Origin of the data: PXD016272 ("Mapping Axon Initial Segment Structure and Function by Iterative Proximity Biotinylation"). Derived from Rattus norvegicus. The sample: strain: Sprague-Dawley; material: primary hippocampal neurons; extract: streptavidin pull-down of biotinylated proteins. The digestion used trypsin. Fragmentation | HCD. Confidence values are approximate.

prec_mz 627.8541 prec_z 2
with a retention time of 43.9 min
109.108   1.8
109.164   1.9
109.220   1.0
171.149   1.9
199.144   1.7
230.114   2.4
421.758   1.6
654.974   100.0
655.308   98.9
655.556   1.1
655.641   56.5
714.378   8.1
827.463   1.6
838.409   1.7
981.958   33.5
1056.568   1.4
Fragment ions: 171.149 -> a(2); 199.144 -> b(2); 714.378 -> y(8); 827.463 -> y(9); 1056.568 -> y(11)
Proposed sequence: VVTQLPGATSPGK
Reliability: 90%
Modified residues: none
Chemical formula: C55H95N15O18
Error: -3.4 ppm
Matched intensity: 5%
Bonds covered: 3 of 12
Species: Rattus norvegicus
Order taken from the database: T3-Q4, P6-K13